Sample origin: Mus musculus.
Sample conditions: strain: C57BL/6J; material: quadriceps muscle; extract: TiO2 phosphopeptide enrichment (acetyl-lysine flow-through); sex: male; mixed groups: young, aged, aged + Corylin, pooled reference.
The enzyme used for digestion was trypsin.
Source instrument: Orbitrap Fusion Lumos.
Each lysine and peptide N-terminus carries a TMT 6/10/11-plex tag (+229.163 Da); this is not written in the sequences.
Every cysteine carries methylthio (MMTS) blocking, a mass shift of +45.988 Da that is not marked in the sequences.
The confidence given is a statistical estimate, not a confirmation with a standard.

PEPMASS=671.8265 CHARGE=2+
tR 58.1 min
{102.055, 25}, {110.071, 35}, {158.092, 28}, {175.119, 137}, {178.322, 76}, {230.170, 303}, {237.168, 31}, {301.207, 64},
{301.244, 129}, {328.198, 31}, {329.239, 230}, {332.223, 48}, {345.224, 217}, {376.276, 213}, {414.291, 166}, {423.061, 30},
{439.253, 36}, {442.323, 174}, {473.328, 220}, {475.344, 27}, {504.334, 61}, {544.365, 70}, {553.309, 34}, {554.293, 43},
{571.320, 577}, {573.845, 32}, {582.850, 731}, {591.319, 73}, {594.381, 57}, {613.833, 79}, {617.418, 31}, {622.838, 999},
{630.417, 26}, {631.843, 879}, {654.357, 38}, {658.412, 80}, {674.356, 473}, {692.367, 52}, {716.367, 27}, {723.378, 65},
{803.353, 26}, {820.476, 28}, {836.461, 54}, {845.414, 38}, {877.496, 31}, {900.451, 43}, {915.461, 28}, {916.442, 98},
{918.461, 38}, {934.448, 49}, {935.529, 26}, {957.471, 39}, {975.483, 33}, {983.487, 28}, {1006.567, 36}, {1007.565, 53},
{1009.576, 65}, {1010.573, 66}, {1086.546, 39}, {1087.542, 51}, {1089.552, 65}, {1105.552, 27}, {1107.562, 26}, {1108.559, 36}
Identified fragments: 175.119 is y1 +R | 345.224 is y3 +GI | 571.320 is y5 +PE | 329.239 is b1 +V | 442.323 is b2 +L | 591.319 is b3 +C | 158.092 is y1-NH3 | 328.198 is y3-NH3 | 553.309 is y5-H2O | 554.293 is y5-NH3 | 654.357 is y6-H3PO4 | 803.353 is y7-H3PO4 | 916.442 is y8-H3PO4 | 674.356 is b4-H3PO4 | 900.451 is b6-H3PO4 | 957.471 is b7-H3PO4 | 301.244 is a1 | 622.838 is precursor-H3PO4^2 | 102.055 is E immonium | 230.170 is tag ion
Possible identities:
1. VLCT[Phospho]PEGIR | 99%
Mods: phosphorylation on T4; Calculated mass: 1341.6389 Da; Precursor error: -0.3 ppm; Cleavages seen: 6 of 8; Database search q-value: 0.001; Neutral mass: 1341.638 Da; Order taken from the database: P5-E6, G7-I8